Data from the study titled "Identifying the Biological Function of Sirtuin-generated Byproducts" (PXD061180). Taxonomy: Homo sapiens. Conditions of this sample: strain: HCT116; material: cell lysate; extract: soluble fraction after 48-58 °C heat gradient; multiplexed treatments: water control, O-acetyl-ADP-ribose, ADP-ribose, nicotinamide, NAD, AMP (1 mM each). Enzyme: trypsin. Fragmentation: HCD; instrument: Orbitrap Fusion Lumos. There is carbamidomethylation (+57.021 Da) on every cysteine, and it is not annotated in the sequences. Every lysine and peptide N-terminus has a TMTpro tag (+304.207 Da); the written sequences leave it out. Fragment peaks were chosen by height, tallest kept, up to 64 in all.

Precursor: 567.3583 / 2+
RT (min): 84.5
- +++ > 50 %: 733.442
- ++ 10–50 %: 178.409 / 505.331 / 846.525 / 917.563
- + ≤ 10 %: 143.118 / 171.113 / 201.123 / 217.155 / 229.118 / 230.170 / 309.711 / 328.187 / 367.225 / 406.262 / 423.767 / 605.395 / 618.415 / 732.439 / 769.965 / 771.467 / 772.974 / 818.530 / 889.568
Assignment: TVLDLAVV - secure
Modified residues: only the fixed ones
Molecular formula: C46[13C]7H93N9[15N]2O15
Theoretical neutral mass: 1132.7028 Da
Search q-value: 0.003
Observed mass: 1132.702 Da
Specificity: one end was not made by the enzyme
Peaks accounted for: b4 = 733.442, b5 = 846.525, b6 = 917.563, b2 = 505.331, y2 = 217.155, b3 = 618.415, b1 = 406.262, int. LD = 229.118, int. AV-CO = 143.118, a5 = 818.530, a6 = 889.568, int. VLD = 328.187, int. AV = 171.113, int. LD-CO = 201.123